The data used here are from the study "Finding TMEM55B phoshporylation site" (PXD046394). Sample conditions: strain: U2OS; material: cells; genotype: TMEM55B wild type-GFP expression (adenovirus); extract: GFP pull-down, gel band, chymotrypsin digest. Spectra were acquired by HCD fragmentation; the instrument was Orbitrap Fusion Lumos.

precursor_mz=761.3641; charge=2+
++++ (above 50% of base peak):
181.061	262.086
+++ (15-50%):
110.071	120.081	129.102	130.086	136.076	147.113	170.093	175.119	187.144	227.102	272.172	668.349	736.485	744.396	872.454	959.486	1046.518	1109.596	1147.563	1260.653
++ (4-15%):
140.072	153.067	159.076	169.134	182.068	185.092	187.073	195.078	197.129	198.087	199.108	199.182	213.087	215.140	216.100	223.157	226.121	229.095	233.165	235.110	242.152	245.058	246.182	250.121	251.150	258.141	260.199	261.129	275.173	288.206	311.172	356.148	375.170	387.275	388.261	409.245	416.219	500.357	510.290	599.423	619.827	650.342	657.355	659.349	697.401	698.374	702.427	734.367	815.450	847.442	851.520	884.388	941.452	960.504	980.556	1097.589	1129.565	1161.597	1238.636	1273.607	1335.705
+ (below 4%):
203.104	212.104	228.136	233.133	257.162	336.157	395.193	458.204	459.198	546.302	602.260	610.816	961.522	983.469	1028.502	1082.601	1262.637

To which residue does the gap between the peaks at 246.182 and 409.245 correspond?
The gap equals 163.063 and corresponds to tyrosine (Y), which has a residue mass of 163.063.

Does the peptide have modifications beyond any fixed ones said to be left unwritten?
Yes. Modification(s): oxidation on M2.

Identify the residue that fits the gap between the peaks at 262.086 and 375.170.
Gap: 113.084 | Match: leucine or isoleucine (L/I) | Residue mass: 113.084

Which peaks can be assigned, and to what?
imm F (120.08) | y1-H2O (129.10) | y1-NH3 (130.09) | imm Y (136.08) | y1 (147.11) | b2-CH4SO (198.09) | SGA internal (216.10) | b2-NH3 (245.06) | y2 (246.18) | b2 (262.09) | b3-CH4SO (311.17) | SFT internal (336.16) | b3 (375.17) | y3 (409.25) | b4-H2O (458.20) | b4-NH3 (459.20) | y4 (510.29) | y5 (657.36) | y6 (744.40) | y8 (872.45) | y9 (959.49) | y10-H2O (1028.50) | y10 (1046.52) | y11-H2O (1129.57) | y11 (1147.56) | y12 (1260.65)

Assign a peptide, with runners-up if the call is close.
NM[Oxidation]LTSSGASFTYVK (prob. 0.99)

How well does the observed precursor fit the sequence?
The computed m/z is 761.3663; the error is therefore -2.9 ppm.

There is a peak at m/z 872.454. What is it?
m/z 872.454 is labelled y8, which refers to the last 8 residues (GASFTYVK), charge 1+.

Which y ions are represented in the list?
y1, y2, y3, y4, y5, y6, y8, y9, y10, y11 and y12.

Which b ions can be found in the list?
b2 and b3.